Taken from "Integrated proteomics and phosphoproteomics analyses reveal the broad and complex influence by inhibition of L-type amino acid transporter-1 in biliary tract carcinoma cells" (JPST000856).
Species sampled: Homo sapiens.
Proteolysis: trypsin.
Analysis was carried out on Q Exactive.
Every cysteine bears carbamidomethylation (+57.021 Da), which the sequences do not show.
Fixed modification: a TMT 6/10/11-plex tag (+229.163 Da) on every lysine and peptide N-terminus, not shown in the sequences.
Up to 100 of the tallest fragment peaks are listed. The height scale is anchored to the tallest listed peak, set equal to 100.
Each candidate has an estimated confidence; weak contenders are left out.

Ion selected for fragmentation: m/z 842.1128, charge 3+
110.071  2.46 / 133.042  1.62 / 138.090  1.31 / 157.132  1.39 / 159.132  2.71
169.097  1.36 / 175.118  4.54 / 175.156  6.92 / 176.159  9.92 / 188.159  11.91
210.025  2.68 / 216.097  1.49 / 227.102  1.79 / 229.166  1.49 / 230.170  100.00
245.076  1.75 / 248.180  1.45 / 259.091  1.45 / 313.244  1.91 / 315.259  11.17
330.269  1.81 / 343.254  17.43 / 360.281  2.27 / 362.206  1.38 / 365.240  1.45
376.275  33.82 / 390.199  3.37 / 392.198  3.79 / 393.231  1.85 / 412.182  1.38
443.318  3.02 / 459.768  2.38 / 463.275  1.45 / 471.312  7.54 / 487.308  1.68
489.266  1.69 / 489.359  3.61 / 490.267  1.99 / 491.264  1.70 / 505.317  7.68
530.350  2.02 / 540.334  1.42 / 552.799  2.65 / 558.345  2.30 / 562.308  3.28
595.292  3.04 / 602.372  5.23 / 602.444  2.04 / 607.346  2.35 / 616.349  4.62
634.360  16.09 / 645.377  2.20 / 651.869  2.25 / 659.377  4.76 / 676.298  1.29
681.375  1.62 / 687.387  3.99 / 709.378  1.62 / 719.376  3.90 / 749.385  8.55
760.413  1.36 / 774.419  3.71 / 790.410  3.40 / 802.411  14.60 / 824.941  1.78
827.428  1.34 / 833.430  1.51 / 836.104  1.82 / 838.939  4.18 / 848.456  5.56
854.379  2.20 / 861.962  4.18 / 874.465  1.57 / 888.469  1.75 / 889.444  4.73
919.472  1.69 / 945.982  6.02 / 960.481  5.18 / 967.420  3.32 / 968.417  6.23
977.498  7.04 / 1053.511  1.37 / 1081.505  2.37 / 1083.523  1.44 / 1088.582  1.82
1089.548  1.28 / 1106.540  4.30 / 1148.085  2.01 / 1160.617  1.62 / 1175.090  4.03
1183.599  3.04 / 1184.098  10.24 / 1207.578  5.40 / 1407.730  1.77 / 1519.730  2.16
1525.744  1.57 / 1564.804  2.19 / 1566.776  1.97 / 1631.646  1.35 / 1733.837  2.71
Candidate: LQSEDSAKTEEVDEEK
Probability: 0.99
Modified residues: only the fixed ones
Molecular formula: C98[13C]12H181N22[15N]3O41
Precursor mass error: +0.2 ppm
Share of listed intensity explained: 63%
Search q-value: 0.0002
Taxon: Homo sapiens
Observed mass: 2523.317 Da
Order not shown by the fragments: none
Interpreted peaks: {"216.097": "internal-QS", "230.170": "cleaved tag", "245.076": "internal-ED", "259.091": "internal-EE", "315.259": "a1", "343.254": "b1", "376.275": "y1", "443.318": "a2", "471.312": "b2", "487.308": "y2-H2O", "505.317": "y2", "530.350": "a3", "540.334": "b3-H2O", "558.345": "b3", "595.292": "y8-H2O²⁺", "616.349": "y3-H2O", "634.360": "y3", "659.377": "b8²⁺", "687.387": "b4", "749.385": "y4", "774.419": "b10²⁺", "802.411": "b5", "836.104": "prec-H2O³⁺", "838.939": "b11²⁺", "848.456": "y5", "861.962": "y11²⁺", "888.469": "b12²⁺", "889.444": "b6", "919.472": "y12²⁺", "945.982": "b13²⁺", "960.481": "b7", "977.498": "y6", "1106.540": "y7", "1207.578": "y8"}